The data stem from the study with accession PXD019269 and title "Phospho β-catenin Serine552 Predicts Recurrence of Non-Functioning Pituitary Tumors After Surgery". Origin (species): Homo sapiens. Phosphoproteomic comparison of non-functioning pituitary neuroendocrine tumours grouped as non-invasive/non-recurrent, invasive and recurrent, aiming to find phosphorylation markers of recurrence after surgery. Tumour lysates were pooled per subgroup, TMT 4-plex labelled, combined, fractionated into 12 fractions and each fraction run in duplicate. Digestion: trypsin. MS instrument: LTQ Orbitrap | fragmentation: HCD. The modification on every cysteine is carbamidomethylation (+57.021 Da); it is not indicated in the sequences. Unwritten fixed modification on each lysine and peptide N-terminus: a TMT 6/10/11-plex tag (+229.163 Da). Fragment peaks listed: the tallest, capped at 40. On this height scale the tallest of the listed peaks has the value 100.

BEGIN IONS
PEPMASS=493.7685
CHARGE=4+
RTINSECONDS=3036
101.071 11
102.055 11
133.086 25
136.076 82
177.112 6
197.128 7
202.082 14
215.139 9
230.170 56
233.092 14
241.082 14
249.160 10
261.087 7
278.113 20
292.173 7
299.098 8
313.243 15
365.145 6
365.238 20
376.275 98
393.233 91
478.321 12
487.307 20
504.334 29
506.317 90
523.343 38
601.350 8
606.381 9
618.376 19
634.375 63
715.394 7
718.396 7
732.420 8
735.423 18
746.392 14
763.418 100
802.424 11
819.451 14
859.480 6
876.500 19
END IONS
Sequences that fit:
1. YLQEIYNSNNQK (prob. 0.99)
Monoisotopic mass: 1971.0467 Da; Intensity explained: 84%; Bonds covered: 10 of 11; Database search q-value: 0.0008; From protein: Fibrinogen gamma chain (FGG, P02679); Taxon: Homo sapiens
Matched peaks: y1 +K = 376.275, y2 +Q = 504.334, y3 +N = 618.376, y4 +N = 732.420, y5 +S = 819.451, b1 +Y = 393.233, b2 +L = 506.317, b3 +Q = 634.375, b4 +E = 763.418, b5 +I = 876.500, y2-17 = 487.307, y3-17 = 601.350, y4-17 = 715.394, y5-17 = 802.424, b4-17 = 746.392, b5-17 = 859.480, a1 = 365.238, a2 = 478.321, a3 = 606.381, a4 = 735.423, int(NS) = 202.082, int(YN) = 278.113, int(YNS) = 365.145, imm(Q) = 101.071, imm(E) = 102.055, imm(Y) = 136.076, intact tag = 230.170